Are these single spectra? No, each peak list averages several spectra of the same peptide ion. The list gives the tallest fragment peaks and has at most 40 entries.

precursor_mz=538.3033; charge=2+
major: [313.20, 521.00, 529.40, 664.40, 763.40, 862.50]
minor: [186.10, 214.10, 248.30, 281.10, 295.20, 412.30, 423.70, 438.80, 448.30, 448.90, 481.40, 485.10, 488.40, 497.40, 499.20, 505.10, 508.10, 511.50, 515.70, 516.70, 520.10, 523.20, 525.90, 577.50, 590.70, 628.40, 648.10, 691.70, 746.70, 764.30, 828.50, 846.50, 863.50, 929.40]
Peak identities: {"186.10": "a(2)", "214.10": "b(2)", "248.30": "y(2)", "295.20": "b(3)-H2O", "313.20": "b(3)", "412.30": "b(4)", "448.30": "y(4)", "499.20": "b(5)", "529.40": "prec-H2O²⁺", "628.40": "b(6)", "664.40": "y(6)", "763.40": "y(7)", "764.30": "y(7) M+1", "828.50": "b(8)", "862.50": "y(8)", "863.50": "y(8) M+1", "929.40": "b(9)"}
Leading candidate: NVVVSESLTK, 0.99
Backbone bonds with an ion: 7 of 9
Protein match: Ribosome assembly protein 1 (ria1, O74945)
Residues: 706-715
Stretches of unproven order: N1-V2, S7-L8

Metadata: Sampled organism(s): Schizosaccharomyces pombe. Frag. method: CID. Expect fragment mass errors of up to 0.5 m/z.